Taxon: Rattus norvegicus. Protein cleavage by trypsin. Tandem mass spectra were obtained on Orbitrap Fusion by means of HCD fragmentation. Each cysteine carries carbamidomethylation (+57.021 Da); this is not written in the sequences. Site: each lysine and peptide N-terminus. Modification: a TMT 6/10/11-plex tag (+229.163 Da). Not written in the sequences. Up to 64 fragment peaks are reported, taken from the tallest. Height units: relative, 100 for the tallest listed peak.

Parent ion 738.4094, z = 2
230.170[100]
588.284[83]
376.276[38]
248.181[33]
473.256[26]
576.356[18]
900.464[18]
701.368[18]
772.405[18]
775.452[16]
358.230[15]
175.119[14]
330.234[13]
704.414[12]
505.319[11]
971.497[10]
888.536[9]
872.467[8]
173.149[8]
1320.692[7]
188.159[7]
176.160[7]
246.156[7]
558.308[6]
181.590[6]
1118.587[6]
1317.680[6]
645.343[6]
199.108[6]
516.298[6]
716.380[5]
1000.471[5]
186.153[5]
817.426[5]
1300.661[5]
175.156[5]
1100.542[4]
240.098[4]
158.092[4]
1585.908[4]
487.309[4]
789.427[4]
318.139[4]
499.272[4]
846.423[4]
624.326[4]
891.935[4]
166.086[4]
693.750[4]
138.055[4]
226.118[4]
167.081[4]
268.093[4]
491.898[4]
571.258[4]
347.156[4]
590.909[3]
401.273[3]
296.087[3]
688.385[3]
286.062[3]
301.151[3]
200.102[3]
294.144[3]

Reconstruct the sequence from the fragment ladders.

In neutral form, the 2+ precursor at m/z 738.4094 has a mass of 1474.804 Da.

Beginning at water plus a proton (19.018), read the y ions from the C-terminus:
y1 376.276: +357.258 = K(+229.16)
y2 505.319: +129.043 = E
y3 576.356: +71.037 = A
y4 704.414: +128.058 = Q
y5 775.452: +71.038 = A
y6 888.536: +113.084 = L/I
y8 1118.587: +230.051 = a mass that would fit D + D
MH+ - last y ion: 357.22 = Q with the terminal +229.16

b ladder as read from the N-terminus, with a proton (1.007) as the base:
b1 358.230: +357.223 = Q with the terminal +229.16
b2 473.256: +115.026 = D
b3 588.284: +115.028 = D
b4 701.368: +113.084 = L/I
b5 772.405: +71.037 = A
b6 900.464: +128.059 = Q
b7 971.497: +71.033 = A
b8 1100.542: +129.045 = E
Subtract the last b ion from the whole peptide (MH+, less water): 357.26 = K(+229.16)

Match = QDDIAQAEK, mass (calc.) = 1474.803 Da. These steps cannot tell L from I.

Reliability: confident, 99%
Interpreted peaks:
200.102  internal AQ
230.170  whole tag
330.234  a1
358.230  b1
376.276  y1
473.256  b2
487.309  y2-H2O
505.319  y2
571.258  b3-NH3
576.356  y3
588.284  b3
701.368  b4
704.414  y4
772.405  b5
775.452  y5
872.467  a6
888.536  y6
900.464  b6
971.497  b7
1100.542  b8
1118.587  y8